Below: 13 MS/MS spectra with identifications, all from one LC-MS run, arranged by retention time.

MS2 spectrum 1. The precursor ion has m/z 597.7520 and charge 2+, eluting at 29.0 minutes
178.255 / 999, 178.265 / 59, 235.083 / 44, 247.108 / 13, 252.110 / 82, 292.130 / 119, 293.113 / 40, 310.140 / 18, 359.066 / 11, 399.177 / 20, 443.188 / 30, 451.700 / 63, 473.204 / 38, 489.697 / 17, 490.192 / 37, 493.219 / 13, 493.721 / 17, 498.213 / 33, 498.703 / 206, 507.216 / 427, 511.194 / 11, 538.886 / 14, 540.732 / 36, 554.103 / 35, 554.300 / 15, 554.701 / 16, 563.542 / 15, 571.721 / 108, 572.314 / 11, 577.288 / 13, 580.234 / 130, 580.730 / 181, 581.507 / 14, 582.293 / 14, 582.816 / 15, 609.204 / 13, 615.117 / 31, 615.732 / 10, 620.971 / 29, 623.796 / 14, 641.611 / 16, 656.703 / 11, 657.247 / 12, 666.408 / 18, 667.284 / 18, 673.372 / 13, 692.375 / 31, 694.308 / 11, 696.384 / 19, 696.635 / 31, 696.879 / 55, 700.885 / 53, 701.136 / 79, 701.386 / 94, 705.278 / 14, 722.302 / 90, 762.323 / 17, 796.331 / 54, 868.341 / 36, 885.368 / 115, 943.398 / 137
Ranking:
* NHFEGHYQY (0.99)
Peak annotations: b2-NH3 at 235.08; b2 at 252.11; y2-H2O at 292.13; y2-NH3 at 293.11; y2 at 310.14; b3 at 399.18; b7²⁺ at 443.19; y3 at 473.20; b8-H2O²⁺ at 498.21; b8-NH3²⁺ at 498.70; b8²⁺ at 507.22; b4-NH3 at 511.19; y8²⁺ at 540.73; y5 at 667.28; a6 at 694.31; b6-NH3 at 705.28; b6 at 722.30; y6 at 796.33; b7-NH3 at 868.34; b7 at 885.37; y7 at 943.40

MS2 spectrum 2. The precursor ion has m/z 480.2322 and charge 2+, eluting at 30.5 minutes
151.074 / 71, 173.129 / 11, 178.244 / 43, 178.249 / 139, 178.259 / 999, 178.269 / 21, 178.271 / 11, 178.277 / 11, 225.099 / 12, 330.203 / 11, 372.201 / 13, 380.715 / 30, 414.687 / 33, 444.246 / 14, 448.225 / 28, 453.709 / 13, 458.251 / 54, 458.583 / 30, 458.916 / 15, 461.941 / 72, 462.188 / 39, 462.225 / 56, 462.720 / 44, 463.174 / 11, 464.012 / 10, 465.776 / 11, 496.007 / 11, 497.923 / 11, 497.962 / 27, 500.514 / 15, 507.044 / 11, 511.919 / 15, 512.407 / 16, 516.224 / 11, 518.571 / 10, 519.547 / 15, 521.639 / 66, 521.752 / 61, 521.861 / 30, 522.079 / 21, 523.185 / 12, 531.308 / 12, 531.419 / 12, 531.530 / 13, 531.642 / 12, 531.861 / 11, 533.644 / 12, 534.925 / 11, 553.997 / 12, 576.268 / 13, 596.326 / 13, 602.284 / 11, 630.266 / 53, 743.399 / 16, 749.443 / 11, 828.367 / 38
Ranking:
* SHYQGGPTL (0.90)
Peak annotations: b2 at 225.10; y3 at 330.20; b8²⁺ at 414.69; y5 at 444.25; b4 at 516.22; b6 at 630.27; b8 at 828.37

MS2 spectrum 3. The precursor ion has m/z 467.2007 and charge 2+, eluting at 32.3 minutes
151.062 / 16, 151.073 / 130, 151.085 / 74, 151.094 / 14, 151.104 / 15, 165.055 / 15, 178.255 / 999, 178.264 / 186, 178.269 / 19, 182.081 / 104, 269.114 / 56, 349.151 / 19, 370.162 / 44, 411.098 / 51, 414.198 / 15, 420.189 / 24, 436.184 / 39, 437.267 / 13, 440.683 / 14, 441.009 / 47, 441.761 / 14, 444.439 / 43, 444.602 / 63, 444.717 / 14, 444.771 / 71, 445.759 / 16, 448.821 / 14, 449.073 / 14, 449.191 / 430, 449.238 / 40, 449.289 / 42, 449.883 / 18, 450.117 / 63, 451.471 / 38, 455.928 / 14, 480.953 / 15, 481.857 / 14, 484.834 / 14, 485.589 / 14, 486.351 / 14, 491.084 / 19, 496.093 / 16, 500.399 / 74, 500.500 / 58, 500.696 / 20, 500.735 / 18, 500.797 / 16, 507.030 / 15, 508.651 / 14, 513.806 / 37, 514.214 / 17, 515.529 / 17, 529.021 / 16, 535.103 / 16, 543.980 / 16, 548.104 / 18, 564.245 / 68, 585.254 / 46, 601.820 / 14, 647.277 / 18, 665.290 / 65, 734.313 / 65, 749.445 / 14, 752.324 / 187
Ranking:
* QGYAGSTSY (0.90)
* FNSQSTSY (0.10)
Different peptides fit this precursor.
Peak annotations (first sequence): y1 at 182.08; y2 at 269.11; b3 at 349.15; y3 at 370.16; b4 at 420.19; y5 at 514.21; b6 at 564.25; y6 at 585.25; b7-H2O at 647.28; b7 at 665.29; b8-H2O at 734.31; b8 at 752.32

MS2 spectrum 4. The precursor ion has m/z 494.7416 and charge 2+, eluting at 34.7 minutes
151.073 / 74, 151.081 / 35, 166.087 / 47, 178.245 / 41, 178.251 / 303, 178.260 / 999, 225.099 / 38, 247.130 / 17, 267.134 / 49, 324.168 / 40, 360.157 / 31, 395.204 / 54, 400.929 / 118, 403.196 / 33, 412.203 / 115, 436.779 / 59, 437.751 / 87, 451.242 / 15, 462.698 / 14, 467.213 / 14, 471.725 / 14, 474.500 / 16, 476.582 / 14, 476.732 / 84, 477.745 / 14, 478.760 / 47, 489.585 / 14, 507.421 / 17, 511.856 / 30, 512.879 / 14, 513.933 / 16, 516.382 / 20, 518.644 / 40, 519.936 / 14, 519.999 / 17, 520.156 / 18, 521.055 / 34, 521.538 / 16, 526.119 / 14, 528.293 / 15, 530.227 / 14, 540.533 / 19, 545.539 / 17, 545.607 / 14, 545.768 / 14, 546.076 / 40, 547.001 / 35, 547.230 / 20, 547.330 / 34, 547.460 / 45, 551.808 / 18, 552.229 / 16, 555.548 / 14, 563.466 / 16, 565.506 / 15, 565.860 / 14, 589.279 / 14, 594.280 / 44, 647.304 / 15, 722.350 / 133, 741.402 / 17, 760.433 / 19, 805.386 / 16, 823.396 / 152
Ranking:
* SHVAPTETF (0.99)
Peak annotations: y1 at 166.09; b2 at 225.10; y2 at 267.13; b3 at 324.17; b4 at 395.20; b8-H2O²⁺ at 403.20; b8²⁺ at 412.20; y5 at 594.28; y6-H2O at 647.30; b7 at 722.35; b8-H2O at 805.39; b8 at 823.40

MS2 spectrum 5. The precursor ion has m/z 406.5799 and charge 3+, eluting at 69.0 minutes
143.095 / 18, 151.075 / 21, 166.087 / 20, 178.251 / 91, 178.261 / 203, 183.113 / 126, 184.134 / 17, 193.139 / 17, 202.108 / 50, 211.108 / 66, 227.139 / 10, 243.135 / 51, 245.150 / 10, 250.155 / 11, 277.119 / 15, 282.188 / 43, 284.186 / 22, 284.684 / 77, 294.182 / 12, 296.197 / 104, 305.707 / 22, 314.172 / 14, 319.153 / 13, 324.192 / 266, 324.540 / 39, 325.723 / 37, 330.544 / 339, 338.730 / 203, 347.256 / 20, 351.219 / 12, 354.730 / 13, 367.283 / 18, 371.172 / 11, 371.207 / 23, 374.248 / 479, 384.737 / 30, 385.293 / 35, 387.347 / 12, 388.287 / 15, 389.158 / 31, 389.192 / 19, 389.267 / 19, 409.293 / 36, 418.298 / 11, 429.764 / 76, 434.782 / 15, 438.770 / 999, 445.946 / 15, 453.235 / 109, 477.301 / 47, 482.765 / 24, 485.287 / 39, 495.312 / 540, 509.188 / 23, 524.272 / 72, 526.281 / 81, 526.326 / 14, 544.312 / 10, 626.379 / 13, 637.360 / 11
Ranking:
* EVIEALLRKF (0.99)
Peak annotations: y1 at 166.09; b2-H2O at 211.11; IE internal at 243.14; y4²⁺ at 282.19; y2 at 294.18; IEA internal at 314.17; b3-H2O at 324.19; y8³⁺ at 330.54; y5²⁺ at 338.73; y6²⁺ at 374.25; y7-H2O²⁺ at 429.76; y7²⁺ at 438.77; b4-H2O at 453.24; y8²⁺ at 495.31; b5-H2O at 524.27; b6-H2O at 637.36

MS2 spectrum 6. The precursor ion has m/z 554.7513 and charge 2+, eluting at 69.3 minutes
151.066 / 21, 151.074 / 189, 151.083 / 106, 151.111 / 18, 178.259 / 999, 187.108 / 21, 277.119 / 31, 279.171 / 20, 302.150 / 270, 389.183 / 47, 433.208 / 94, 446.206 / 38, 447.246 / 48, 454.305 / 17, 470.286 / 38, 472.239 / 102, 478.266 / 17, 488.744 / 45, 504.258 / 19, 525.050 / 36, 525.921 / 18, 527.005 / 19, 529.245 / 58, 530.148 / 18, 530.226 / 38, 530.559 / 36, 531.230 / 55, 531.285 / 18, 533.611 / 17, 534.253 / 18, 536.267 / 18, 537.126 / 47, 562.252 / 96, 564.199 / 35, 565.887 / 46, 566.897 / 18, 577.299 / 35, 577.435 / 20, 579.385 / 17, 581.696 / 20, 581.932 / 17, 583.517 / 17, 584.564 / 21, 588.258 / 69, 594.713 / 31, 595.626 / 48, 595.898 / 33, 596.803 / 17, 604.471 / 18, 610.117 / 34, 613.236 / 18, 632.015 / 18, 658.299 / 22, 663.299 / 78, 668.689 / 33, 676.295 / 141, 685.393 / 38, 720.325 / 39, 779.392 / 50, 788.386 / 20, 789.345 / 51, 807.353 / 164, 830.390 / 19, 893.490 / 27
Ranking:
* SVVM(ox)EGGEER (0.90)
Peak annotations: b2 at 187.11; b4 at 433.21; y5-H2O at 529.25; y5-NH3 at 530.23; b5 at 562.25; b7-H2O at 658.30; b7 at 676.30

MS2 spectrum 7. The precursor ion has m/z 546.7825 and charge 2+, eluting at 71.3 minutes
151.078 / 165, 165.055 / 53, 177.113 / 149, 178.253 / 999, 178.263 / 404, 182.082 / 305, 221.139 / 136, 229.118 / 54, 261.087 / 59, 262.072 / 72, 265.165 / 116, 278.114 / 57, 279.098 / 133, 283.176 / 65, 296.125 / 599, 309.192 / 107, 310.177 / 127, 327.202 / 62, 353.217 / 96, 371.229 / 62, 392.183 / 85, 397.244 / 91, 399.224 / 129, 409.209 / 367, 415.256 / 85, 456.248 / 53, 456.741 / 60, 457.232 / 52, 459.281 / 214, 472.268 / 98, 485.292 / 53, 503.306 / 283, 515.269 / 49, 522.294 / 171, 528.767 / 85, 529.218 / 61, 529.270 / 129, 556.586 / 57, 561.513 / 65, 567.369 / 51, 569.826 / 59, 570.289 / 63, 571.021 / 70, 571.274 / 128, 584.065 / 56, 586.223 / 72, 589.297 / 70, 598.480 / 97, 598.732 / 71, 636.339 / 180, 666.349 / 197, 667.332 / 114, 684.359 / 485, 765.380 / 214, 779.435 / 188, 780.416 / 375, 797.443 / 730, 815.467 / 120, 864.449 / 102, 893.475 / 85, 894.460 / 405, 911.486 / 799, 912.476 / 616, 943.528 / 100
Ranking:
* EVVENLLNY (0.99)
Peak annotations: y1 at 182.08; b2 at 229.12; y2-H2O at 278.11; y2-NH3 at 279.10; y2 at 296.13; b3-H2O at 310.18; y3-NH3 at 392.18; y3 at 409.21; VENL internal at 456.25; b4 at 457.23; y4 at 522.29; b5 at 571.27; y5 at 636.34; b6-H2O at 666.35; b6-NH3 at 667.33; b6 at 684.36; y6 at 765.38; b7-H2O at 779.44; b7-NH3 at 780.42; b7 at 797.44; y7 at 864.45; b8-H2O at 893.48; b8-NH3 at 894.46; b8 at 911.49

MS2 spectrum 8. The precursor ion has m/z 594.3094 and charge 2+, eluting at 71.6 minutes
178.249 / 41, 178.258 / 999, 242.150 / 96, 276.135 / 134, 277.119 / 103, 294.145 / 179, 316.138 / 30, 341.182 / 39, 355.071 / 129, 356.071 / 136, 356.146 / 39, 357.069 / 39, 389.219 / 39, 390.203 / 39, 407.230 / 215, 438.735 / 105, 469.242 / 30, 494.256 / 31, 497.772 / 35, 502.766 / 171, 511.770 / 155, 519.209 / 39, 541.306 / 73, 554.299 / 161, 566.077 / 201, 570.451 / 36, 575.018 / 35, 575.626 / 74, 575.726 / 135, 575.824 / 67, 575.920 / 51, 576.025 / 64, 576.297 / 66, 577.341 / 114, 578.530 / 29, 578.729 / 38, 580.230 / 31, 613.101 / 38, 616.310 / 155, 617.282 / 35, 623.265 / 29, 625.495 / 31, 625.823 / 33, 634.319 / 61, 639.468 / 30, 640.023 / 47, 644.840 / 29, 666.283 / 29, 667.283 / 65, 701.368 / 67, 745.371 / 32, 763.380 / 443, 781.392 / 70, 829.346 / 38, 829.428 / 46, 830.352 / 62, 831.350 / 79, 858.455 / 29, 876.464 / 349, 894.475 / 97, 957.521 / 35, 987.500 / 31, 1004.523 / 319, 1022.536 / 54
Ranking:
* ETKQFFLQF (0.99)
Peak annotations: LQ internal at 242.15; y2-H2O at 276.14; y2-NH3 at 277.12; y2 at 294.15; b3-H2O at 341.18; y3-H2O at 389.22; y3-NH3 at 390.20; y3 at 407.23; b7-H2O²⁺ at 438.74; b4-H2O at 469.24; b8-H2O²⁺ at 502.77; b8²⁺ at 511.77; y4 at 554.30; b5-H2O at 616.31; b5 at 634.32; y5 at 701.37; b6-H2O at 763.38; b6 at 781.39; y6 at 829.43; b7-H2O at 876.46; b7 at 894.48; y7 at 957.52; b8-H2O at 1004.52; b8 at 1022.54

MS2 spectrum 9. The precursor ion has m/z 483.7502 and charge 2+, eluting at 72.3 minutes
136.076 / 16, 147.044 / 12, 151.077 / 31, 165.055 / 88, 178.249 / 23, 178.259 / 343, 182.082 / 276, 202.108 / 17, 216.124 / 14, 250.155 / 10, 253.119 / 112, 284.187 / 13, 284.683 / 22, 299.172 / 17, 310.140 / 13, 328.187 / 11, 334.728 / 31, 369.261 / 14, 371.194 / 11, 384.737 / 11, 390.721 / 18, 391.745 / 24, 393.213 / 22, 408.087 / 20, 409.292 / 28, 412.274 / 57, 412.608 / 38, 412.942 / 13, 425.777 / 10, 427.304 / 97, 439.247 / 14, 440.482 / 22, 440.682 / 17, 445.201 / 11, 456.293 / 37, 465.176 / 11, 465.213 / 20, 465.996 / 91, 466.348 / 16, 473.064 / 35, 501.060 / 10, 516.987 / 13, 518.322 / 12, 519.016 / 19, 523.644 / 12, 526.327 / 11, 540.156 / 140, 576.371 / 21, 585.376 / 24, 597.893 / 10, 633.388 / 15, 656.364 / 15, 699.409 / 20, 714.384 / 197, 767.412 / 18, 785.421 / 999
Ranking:
* LPFEGGLAY (0.85)
Peak annotations: immonium Y at 136.08; y1 at 182.08; y2 at 253.12; GGLA internal at 299.17; b7 at 714.38; b8-H2O at 767.41; b8 at 785.42

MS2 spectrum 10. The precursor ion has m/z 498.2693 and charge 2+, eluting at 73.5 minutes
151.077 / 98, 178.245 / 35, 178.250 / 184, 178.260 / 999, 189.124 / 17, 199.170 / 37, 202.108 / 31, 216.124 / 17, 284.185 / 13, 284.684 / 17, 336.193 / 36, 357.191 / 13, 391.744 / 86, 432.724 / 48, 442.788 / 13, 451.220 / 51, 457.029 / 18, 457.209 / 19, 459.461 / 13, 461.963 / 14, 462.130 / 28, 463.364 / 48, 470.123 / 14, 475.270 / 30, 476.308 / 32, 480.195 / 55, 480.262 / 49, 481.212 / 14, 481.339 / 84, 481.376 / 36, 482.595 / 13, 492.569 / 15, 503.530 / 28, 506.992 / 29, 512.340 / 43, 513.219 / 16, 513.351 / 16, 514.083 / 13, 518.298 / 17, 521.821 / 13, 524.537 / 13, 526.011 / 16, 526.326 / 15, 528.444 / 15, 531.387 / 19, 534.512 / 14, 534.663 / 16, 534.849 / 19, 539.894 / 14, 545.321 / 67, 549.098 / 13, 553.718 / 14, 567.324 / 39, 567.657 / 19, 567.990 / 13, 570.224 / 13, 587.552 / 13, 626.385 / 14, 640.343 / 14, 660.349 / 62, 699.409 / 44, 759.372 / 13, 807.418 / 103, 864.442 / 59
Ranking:
* GRFALDFGL (0.90)
Peak annotations: y2 at 189.12; y3 at 336.19; b8²⁺ at 432.72; y4 at 451.22; b5 at 545.32; b6 at 660.35; b7 at 807.42; b8 at 864.44

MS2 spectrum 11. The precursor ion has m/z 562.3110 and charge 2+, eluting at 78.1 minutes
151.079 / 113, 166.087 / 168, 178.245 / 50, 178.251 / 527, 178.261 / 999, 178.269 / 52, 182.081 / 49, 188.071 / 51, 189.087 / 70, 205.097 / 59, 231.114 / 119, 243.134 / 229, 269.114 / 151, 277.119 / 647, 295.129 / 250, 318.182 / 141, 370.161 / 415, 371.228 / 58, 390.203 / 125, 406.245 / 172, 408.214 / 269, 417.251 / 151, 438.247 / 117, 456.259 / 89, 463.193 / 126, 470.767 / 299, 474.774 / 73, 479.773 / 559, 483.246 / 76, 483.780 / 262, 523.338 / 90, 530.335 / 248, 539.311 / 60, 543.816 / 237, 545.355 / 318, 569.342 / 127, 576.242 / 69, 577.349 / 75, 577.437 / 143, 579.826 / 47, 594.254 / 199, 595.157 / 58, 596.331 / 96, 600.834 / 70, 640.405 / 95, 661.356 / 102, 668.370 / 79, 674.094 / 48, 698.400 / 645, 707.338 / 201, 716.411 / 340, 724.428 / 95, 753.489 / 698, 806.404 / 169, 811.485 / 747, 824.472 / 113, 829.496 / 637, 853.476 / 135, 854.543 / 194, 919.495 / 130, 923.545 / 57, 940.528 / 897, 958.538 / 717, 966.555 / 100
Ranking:
* EAVRIFLEF (0.99)
Peak annotations: y1 at 166.09; LE internal at 243.13; y2-H2O at 277.12; y2 at 295.13; y3-H2O at 390.20; b7-H2O²⁺ at 406.25; y3 at 408.21; b4-H2O at 438.25; b4 at 456.26; b8-H2O²⁺ at 470.77; b8²⁺ at 479.77; b5 at 569.34; y5 at 668.37; b6-H2O at 698.40; b6 at 716.41; b7-H2O at 811.49; y6 at 824.47; b7 at 829.50; y7 at 923.55; b8-H2O at 940.53; b8 at 958.54
Probable second peptide in the scan: GVIEKLLTSY, charge 2, m/z 561.82; its peaks: y1 at 182.08; y2 at 269.11; y3 at 370.16; y4 at 483.25; y5 at 596.33; b6 at 640.41; y6 at 724.43; b7 at 753.49; b8 at 854.54; y8 at 966.56

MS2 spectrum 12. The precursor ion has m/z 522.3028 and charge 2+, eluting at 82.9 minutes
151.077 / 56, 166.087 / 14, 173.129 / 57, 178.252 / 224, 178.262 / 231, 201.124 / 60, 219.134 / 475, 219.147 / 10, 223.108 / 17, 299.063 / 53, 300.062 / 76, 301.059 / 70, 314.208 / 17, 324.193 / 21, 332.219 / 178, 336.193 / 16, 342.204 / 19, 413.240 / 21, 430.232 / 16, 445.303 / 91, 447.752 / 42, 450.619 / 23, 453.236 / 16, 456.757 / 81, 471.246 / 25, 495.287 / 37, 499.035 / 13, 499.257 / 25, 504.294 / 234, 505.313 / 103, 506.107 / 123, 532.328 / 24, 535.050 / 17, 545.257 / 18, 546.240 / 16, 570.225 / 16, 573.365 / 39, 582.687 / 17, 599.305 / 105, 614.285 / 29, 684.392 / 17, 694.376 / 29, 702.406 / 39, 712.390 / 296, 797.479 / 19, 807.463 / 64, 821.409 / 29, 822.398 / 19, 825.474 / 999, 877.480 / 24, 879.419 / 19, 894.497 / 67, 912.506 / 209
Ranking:
* EVIEQIISL (0.99)
Peak annotations: a2 at 201.12; y2 at 219.13; a3 at 314.21; b3-H2O at 324.19; y3 at 332.22; b3 at 342.20; y4 at 445.30; b4-H2O at 453.24; b4 at 471.25; y5 at 573.37; b5 at 599.31; y6-H2O at 684.39; b6-H2O at 694.38; y6 at 702.41; b6 at 712.39; y7-H2O at 797.48; b7-H2O at 807.46; b7 at 825.47; b8-H2O at 894.50; b8 at 912.51

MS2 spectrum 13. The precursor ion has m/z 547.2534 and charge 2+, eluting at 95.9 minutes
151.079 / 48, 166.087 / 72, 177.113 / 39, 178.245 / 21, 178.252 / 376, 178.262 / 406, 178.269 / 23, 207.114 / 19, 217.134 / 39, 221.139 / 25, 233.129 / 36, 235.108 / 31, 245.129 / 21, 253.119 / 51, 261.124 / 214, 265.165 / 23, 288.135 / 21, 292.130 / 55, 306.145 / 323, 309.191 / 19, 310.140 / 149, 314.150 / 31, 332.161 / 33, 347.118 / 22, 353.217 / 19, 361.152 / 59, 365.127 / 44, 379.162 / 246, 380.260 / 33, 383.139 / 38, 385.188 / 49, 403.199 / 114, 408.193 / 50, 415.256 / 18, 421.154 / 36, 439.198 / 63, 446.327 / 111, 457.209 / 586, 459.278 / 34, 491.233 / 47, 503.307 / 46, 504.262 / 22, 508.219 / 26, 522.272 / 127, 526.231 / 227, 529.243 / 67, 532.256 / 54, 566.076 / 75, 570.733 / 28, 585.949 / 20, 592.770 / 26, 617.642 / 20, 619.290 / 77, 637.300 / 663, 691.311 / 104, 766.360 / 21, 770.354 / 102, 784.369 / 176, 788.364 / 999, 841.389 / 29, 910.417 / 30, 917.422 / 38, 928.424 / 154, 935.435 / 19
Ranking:
* SAFPFSFGSF (0.99)
Peak annotations: y1 at 166.09; FP-CO internal at 217.13; y2-H2O at 235.11; FP internal at 245.13; y2 at 253.12; b3-H2O at 288.14; y3-H2O at 292.13; b3 at 306.15; y3 at 310.14; PFS-H2O internal at 314.15; PFS internal at 332.16; SFGS internal at 379.16; b4-H2O at 385.19; b4 at 403.20; y4-H2O at 439.20; y4 at 457.21; y5-H2O at 526.23; b5-H2O at 532.26; b6-H2O at 619.29; b6 at 637.30; y6 at 691.31; b7-H2O at 766.36; y7-H2O at 770.35; b7 at 784.37; y7 at 788.36; b8 at 841.39; b9-H2O at 910.42; y8-H2O at 917.42; b9 at 928.42; y8 at 935.44

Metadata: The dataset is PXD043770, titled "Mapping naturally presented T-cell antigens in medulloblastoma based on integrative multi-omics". Source species: Homo sapiens. Conditions of this sample: material: brain tumor tissue; clinical group: medulloblastoma; extract: HLA class I immunoprecipitation (W6/32). No protease was used to prepare these peptides. Precursors were fragmented using CID; instrument: Orbitrap Fusion Lumos.